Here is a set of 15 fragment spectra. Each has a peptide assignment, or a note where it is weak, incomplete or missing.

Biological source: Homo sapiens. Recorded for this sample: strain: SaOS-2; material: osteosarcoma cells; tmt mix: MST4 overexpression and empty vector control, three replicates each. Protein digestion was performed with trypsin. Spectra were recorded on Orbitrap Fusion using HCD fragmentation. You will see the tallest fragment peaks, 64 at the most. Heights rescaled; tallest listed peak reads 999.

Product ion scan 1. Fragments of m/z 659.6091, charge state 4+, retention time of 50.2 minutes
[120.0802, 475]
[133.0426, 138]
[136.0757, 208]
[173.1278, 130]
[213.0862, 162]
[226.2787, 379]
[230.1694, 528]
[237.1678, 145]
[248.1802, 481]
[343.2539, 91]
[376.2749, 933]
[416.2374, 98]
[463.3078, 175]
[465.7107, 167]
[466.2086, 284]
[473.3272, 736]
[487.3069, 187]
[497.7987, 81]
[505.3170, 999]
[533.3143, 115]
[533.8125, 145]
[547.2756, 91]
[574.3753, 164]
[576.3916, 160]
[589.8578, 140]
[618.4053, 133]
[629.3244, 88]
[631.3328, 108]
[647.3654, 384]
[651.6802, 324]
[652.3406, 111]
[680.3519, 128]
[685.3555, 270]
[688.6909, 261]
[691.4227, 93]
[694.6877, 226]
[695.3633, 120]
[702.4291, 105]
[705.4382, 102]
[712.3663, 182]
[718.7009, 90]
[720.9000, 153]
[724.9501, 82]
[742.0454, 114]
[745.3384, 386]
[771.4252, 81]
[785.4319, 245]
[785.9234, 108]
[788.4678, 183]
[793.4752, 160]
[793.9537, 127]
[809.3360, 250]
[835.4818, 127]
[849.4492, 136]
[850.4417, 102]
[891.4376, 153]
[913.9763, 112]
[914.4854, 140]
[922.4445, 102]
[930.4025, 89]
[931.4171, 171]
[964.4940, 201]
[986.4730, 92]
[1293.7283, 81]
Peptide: unknown

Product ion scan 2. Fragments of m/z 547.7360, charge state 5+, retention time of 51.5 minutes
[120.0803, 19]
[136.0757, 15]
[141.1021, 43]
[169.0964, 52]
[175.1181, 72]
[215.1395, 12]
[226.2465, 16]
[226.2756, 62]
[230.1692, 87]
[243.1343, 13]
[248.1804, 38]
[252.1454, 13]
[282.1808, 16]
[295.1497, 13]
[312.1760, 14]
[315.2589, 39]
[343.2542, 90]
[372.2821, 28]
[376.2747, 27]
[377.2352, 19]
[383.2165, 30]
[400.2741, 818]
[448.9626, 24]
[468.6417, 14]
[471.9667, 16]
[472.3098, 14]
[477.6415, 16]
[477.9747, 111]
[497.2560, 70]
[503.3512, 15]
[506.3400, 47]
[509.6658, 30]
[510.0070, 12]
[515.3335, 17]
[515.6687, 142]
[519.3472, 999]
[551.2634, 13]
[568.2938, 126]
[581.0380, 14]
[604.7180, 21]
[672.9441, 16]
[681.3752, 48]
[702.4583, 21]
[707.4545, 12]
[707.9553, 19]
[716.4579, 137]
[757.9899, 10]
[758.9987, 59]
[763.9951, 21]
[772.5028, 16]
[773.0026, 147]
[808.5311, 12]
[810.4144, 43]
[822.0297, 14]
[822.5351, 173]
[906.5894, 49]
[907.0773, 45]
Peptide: not identified

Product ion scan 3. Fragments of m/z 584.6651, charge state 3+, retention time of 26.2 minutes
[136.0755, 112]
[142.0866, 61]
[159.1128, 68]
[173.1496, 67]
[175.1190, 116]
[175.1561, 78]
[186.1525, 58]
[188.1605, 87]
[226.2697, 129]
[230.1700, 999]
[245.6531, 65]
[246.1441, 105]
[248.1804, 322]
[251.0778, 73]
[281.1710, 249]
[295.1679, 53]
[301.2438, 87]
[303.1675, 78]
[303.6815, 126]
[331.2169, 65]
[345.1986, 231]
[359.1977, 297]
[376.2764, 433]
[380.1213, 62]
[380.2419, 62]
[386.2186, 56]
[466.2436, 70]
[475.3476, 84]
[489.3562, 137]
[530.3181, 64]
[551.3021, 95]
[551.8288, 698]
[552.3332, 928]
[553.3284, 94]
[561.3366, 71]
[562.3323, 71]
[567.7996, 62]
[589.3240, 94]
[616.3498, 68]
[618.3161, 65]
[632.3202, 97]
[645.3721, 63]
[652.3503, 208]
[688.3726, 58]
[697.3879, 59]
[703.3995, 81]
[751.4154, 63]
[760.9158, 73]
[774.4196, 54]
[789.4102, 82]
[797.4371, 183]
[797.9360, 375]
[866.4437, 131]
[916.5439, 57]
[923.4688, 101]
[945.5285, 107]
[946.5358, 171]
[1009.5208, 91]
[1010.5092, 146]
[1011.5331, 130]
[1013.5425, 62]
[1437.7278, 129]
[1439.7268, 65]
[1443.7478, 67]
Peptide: (+229.16)-EK(+229.16)EC(+57.02)EELK(+229.16) (0.60)
Ion assignments:
[136.0755, 112] "n/a"
[142.0866, 61] "n/a"
[159.1128, 68] "n/a"
[173.1496, 67] "n/a"
[175.1190, 116] "n/a"
[175.1561, 78] "n/a"
[186.1525, 58] "n/a"
[188.1605, 87] "n/a"
[226.2697, 129] "n/a"
[230.1700, 999] "cleaved tag"
[245.6531, 65] "n/a"
[246.1441, 105] "n/a"
[248.1804, 322] "n/a"
[251.0778, 73] "n/a"
[281.1710, 249] "n/a"
[295.1679, 53] "n/a"
[301.2438, 87] "n/a"
[303.1675, 78] "n/a"
[303.6815, 126] "n/a"
[331.2169, 65] "a1"
[345.1986, 231] "n/a"
[359.1977, 297] "n/a"
[376.2764, 433] "y1"
[380.1213, 62] "n/a"
[380.2419, 62] "n/a"
[386.2186, 56] "n/a"
[466.2436, 70] "n/a"
[475.3476, 84] "n/a"
[489.3562, 137] "y2"
[530.3181, 64] "n/a"
[551.3021, 95] "n/a"
[551.8288, 698] "n/a"
[552.3332, 928] "n/a"
[553.3284, 94] "n/a"
[561.3366, 71] "n/a"
[562.3323, 71] "n/a"
[567.7996, 62] "b5(2+)"
[589.3240, 94] "n/a"
[616.3498, 68] "n/a"
[618.3161, 65] "n/a"
[632.3202, 97] "b6(2+)"
[645.3721, 63] "n/a"
[652.3503, 208] "n/a"
[688.3726, 58] "n/a"
[697.3879, 59] "y7(2+)"
[703.3995, 81] "n/a"
[751.4154, 63] "n/a"
[760.9158, 73] "n/a"
[774.4196, 54] "n/a"
[789.4102, 82] "n/a"
[797.4371, 183] "n/a"
[797.9360, 375] "n/a"
[866.4437, 131] "n/a"
[916.5439, 57] "n/a"
[923.4688, 101] "n/a"
[945.5285, 107] "n/a"
[946.5358, 171] "n/a"
[1009.5208, 91] "n/a"
[1010.5092, 146] "n/a"
[1011.5331, 130] "n/a"
[1013.5425, 62] "n/a"
[1437.7278, 129] "n/a"
[1439.7268, 65] "n/a"
[1443.7478, 67] "n/a"

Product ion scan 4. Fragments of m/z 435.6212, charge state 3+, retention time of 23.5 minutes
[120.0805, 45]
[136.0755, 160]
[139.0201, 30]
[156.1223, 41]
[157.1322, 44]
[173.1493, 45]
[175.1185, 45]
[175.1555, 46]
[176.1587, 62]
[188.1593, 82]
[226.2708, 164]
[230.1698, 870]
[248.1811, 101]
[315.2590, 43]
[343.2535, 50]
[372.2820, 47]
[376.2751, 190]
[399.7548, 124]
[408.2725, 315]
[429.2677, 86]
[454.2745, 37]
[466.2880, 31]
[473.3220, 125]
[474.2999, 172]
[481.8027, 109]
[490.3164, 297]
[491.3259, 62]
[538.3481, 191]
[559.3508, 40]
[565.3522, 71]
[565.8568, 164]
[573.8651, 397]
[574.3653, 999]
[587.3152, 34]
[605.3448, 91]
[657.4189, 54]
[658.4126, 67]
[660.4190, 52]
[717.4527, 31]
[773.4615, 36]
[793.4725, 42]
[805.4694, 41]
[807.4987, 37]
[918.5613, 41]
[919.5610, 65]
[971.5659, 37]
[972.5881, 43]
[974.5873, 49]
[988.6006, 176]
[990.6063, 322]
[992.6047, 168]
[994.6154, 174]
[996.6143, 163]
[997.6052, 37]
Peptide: none found

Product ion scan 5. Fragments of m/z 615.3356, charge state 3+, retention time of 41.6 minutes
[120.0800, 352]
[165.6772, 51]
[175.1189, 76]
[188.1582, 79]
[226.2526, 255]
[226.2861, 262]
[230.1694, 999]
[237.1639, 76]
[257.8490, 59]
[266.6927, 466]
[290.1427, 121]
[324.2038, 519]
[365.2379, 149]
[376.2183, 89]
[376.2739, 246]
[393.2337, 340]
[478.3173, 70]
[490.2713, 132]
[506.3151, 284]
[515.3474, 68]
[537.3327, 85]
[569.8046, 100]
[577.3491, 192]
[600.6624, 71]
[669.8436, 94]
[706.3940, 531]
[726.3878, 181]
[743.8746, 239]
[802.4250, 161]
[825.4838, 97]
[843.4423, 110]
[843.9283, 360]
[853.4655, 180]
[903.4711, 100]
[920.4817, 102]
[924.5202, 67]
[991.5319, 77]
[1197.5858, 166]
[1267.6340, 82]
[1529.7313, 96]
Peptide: no confident match

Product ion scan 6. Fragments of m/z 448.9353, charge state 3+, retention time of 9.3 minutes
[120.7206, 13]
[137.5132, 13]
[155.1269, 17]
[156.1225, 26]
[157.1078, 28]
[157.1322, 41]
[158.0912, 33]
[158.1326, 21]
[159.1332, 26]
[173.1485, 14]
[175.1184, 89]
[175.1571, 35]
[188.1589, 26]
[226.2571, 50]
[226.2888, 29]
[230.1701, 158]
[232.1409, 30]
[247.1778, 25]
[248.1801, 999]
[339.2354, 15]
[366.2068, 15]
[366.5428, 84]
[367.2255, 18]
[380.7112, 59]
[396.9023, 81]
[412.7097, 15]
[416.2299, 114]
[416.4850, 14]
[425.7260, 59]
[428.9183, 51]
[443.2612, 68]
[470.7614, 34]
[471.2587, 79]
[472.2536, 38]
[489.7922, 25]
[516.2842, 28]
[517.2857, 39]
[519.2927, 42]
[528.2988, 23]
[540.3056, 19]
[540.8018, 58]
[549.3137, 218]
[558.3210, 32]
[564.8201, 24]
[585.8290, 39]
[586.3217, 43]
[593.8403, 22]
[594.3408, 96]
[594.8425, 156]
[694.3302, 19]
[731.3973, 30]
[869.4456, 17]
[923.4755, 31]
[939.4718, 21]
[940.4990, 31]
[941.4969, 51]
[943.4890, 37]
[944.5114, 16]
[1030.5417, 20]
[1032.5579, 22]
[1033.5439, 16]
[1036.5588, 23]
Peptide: none found

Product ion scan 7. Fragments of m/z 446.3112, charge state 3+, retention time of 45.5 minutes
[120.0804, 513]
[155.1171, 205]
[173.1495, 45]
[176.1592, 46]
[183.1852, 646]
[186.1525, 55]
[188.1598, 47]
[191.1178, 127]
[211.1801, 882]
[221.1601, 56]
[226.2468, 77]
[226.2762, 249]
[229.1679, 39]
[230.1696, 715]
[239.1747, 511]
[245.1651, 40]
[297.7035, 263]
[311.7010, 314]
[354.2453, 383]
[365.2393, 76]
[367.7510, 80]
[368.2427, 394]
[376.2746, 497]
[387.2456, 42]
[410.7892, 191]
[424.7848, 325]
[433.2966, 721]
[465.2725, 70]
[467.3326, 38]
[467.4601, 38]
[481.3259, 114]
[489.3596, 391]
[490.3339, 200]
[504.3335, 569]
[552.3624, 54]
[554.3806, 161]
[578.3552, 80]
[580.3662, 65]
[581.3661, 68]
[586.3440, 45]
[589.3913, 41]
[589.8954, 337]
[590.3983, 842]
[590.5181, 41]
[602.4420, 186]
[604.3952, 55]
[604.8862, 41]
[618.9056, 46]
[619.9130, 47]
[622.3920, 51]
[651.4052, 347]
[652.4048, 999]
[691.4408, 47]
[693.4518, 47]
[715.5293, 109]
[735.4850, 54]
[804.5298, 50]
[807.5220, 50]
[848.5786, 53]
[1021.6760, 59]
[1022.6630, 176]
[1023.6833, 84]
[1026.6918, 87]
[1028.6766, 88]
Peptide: not identified

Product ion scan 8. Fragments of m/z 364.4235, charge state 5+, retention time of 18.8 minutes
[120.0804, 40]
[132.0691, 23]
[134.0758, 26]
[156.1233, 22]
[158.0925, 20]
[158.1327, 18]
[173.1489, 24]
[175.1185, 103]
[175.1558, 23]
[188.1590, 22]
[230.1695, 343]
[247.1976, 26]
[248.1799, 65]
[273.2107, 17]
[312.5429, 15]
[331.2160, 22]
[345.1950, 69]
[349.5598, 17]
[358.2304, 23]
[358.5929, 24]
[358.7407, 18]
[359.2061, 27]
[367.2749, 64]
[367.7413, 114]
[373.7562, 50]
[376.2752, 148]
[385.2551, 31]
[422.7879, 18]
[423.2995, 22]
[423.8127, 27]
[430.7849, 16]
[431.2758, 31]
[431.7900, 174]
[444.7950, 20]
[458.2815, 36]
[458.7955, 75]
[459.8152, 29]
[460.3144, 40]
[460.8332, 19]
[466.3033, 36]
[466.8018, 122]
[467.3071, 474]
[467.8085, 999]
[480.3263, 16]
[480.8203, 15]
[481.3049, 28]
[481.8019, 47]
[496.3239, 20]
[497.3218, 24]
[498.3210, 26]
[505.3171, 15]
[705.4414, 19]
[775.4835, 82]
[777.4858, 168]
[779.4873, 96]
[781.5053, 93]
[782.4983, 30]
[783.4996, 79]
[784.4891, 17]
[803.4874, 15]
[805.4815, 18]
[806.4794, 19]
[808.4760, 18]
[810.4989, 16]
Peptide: unidentified

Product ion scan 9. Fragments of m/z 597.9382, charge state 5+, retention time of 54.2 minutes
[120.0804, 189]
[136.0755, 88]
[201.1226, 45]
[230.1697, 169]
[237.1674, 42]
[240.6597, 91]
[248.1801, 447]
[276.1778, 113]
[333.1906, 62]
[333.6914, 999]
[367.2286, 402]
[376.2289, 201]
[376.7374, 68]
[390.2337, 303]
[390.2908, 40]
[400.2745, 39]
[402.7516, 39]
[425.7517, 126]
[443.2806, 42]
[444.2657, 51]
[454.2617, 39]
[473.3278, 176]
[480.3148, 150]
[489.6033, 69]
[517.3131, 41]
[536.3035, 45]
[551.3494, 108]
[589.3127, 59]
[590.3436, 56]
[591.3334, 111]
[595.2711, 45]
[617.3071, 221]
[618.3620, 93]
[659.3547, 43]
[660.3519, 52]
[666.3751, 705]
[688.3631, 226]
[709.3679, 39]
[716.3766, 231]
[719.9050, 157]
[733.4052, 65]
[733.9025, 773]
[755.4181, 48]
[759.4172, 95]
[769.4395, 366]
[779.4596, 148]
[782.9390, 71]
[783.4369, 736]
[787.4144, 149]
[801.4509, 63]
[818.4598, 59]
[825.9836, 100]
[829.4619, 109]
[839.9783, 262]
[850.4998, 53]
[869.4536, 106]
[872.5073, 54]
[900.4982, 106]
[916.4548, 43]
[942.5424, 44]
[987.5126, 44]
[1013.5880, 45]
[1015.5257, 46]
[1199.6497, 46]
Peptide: not identified

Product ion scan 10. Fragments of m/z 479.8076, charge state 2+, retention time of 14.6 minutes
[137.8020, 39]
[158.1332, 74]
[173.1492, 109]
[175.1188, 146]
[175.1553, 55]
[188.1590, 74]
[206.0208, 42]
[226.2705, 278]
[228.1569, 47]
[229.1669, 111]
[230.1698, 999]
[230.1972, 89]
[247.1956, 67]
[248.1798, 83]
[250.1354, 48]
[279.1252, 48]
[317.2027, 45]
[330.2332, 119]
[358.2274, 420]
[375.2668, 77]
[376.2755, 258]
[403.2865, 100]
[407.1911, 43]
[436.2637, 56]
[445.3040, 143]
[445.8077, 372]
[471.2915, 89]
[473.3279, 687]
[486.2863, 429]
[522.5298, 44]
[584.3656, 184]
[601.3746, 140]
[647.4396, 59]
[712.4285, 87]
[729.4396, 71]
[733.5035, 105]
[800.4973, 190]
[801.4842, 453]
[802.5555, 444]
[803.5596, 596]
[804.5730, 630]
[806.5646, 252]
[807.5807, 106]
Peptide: unknown

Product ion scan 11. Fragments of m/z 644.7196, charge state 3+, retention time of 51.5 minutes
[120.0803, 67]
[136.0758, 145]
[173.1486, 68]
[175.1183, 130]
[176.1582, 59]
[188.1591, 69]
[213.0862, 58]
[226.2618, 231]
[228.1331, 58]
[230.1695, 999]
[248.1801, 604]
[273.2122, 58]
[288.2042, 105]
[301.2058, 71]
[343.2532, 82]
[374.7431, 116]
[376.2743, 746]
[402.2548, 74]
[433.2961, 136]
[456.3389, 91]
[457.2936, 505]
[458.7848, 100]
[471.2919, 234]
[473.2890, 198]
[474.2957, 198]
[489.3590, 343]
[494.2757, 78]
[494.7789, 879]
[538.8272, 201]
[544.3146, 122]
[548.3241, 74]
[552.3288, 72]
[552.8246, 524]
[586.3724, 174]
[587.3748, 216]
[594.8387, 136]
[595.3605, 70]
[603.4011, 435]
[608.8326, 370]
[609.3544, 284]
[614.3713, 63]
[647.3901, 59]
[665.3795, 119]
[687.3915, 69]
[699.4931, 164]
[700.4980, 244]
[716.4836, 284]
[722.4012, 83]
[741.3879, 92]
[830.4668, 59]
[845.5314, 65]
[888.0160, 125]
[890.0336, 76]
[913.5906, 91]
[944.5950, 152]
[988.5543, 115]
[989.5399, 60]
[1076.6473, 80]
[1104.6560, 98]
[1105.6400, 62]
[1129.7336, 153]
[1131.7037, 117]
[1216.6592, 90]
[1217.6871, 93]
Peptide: (+229.16)-GLREM(+15.99)RVLENLK(+229.16) (0.45) / (+229.16)-GLREM(+15.99)RVELNLK(+229.16) (0.15)
These differ by one swap of neighbours.
Ion assignments (best match):
[120.0803, 67] "n/a"
[136.0758, 145] "n/a"
[173.1486, 68] "n/a"
[175.1183, 130] "n/a"
[176.1582, 59] "n/a"
[188.1591, 69] "n/a"
[213.0862, 58] "n/a"
[226.2618, 231] "n/a"
[228.1331, 58] "n/a"
[230.1695, 999] "cleaved tag"
[248.1801, 604] "n/a"
[273.2122, 58] "n/a"
[288.2042, 105] "n/a"
[301.2058, 71] "n/a"
[343.2532, 82] "n/a"
[374.7431, 116] "n/a"
[376.2743, 746] "y1"
[402.2548, 74] "n/a"
[433.2961, 136] "n/a"
[456.3389, 91] "n/a"
[457.2936, 505] "n/a"
[458.7848, 100] "n/a"
[471.2919, 234] "n/a"
[473.2890, 198] "n/a"
[474.2957, 198] "n/a"
[489.3590, 343] "y2"
[494.2757, 78] "n/a"
[494.7789, 879] "b6(2+)"
[538.8272, 201] "n/a"
[544.3146, 122] "b7(2+)"
[548.3241, 74] "n/a"
[552.3288, 72] "n/a"
[552.8246, 524] "n/a"
[586.3724, 174] "y3-NH3"
[587.3748, 216] "n/a"
[594.8387, 136] "n/a"
[595.3605, 70] "n/a"
[603.4011, 435] "y3"
[608.8326, 370] "n/a"
[609.3544, 284] "n/a"
[614.3713, 63] "n/a"
[647.3901, 59] "n/a"
[665.3795, 119] "b9(2+)"
[687.3915, 69] "n/a"
[699.4931, 164] "n/a"
[700.4980, 244] "n/a"
[716.4836, 284] "n/a"
[722.4012, 83] "b10(2+)"
[741.3879, 92] "n/a"
[830.4668, 59] "n/a"
[845.5314, 65] "y5"
[888.0160, 125] "n/a"
[890.0336, 76] "n/a"
[913.5906, 91] "n/a"
[944.5950, 152] "y6"
[988.5543, 115] "b6"
[989.5399, 60] "n/a"
[1076.6473, 80] "n/a"
[1104.6560, 98] "n/a"
[1105.6400, 62] "n/a"
[1129.7336, 153] "n/a"
[1131.7037, 117] "n/a"
[1216.6592, 90] "n/a"
[1217.6871, 93] "n/a"

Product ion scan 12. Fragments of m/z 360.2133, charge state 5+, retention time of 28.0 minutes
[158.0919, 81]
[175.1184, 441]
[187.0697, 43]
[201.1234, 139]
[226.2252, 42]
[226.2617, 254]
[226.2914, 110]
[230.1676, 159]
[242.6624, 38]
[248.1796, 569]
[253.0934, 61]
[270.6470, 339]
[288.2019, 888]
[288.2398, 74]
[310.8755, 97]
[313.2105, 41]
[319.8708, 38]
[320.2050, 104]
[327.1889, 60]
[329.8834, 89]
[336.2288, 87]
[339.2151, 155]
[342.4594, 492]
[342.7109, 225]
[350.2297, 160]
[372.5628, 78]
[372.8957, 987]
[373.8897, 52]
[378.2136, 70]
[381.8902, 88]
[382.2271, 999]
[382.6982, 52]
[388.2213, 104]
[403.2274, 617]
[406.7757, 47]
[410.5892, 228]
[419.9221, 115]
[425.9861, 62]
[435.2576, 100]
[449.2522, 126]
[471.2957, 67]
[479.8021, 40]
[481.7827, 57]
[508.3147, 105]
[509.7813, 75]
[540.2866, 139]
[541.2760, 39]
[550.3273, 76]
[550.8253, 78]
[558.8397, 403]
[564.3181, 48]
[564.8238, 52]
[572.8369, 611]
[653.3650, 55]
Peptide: (+229.16)-SGNLDK(+229.16)ALDHLR (0.30)
Ion assignments:
[158.0919, 81] "y1-NH3"
[175.1184, 441] "y1"
[187.0697, 43] "n/a"
[201.1234, 139] "n/a"
[226.2252, 42] "n/a"
[226.2617, 254] "n/a"
[226.2914, 110] "n/a"
[230.1676, 159] "cleaved tag"
[242.6624, 38] "n/a"
[248.1796, 569] "n/a"
[253.0934, 61] "n/a"
[270.6470, 339] "y4(2+)"
[288.2019, 888] "y2"
[288.2398, 74] "n/a"
[310.8755, 97] "n/a"
[313.2105, 41] "n/a"
[319.8708, 38] "n/a"
[320.2050, 104] "n/a"
[327.1889, 60] "y5(2+)"
[329.8834, 89] "n/a"
[336.2288, 87] "n/a"
[339.2151, 155] "n/a"
[342.4594, 492] "n/a"
[342.7109, 225] "n/a"
[350.2297, 160] "n/a"
[372.5628, 78] "n/a"
[372.8957, 987] "n/a"
[373.8897, 52] "n/a"
[378.2136, 70] "n/a"
[381.8902, 88] "n/a"
[382.2271, 999] "n/a"
[382.6982, 52] "n/a"
[388.2213, 104] "n/a"
[403.2274, 617] "n/a"
[406.7757, 47] "n/a"
[410.5892, 228] "n/a"
[419.9221, 115] "n/a"
[425.9861, 62] "n/a"
[435.2576, 100] "n/a"
[449.2522, 126] "n/a"
[471.2957, 67] "n/a"
[479.8021, 40] "n/a"
[481.7827, 57] "n/a"
[508.3147, 105] "n/a"
[509.7813, 75] "n/a"
[540.2866, 139] "y4"
[541.2760, 39] "n/a"
[550.3273, 76] "n/a"
[550.8253, 78] "n/a"
[558.8397, 403] "n/a"
[564.3181, 48] "n/a"
[564.8238, 52] "n/a"
[572.8369, 611] "b7(2+)"
[653.3650, 55] "y5"

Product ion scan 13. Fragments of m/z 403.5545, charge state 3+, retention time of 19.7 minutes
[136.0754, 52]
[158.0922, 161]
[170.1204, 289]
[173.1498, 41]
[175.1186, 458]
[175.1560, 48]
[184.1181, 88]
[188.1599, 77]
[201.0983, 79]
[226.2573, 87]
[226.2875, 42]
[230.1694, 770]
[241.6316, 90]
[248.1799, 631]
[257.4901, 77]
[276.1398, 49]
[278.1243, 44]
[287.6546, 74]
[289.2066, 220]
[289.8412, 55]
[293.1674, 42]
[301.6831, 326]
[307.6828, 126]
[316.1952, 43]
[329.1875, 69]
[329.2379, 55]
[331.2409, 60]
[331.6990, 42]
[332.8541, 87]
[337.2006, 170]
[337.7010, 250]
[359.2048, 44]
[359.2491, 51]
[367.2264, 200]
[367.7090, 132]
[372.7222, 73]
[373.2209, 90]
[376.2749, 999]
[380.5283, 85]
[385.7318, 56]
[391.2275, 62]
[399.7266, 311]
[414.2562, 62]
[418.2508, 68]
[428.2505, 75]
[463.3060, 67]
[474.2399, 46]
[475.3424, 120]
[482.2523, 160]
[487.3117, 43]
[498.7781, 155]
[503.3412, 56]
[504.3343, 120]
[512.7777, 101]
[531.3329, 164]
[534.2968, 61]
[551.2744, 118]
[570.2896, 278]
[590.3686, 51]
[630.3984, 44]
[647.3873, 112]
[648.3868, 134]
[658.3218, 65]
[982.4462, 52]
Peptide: no peptide assigned

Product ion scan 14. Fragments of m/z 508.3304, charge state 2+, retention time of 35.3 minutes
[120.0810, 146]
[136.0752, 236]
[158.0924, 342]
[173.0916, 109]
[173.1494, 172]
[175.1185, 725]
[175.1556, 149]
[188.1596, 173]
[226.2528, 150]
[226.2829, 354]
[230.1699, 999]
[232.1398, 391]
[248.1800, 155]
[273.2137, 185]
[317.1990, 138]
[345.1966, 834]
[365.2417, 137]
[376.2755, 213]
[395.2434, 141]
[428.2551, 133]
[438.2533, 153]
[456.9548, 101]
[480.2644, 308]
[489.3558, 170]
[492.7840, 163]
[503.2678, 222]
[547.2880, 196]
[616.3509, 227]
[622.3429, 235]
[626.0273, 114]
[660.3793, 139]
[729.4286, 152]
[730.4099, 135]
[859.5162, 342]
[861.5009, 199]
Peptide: no confident match

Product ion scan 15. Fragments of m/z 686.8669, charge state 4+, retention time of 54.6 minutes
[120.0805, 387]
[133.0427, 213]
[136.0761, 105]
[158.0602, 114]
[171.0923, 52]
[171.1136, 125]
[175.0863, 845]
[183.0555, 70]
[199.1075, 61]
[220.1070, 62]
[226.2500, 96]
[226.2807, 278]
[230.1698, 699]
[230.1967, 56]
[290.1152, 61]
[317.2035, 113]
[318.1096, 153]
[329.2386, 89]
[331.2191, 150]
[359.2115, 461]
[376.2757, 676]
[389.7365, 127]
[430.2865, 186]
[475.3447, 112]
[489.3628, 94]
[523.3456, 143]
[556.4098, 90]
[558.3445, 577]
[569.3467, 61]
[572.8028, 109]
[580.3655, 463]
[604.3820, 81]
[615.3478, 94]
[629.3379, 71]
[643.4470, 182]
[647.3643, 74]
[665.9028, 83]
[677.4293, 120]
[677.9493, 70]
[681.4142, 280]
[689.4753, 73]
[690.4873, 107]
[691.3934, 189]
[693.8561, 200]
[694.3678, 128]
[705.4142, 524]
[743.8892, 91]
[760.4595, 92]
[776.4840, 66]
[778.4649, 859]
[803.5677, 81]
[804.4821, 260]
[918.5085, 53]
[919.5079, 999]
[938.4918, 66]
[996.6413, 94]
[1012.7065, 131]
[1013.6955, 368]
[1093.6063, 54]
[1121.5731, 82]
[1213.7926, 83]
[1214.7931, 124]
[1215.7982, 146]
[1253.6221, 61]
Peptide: no reliable match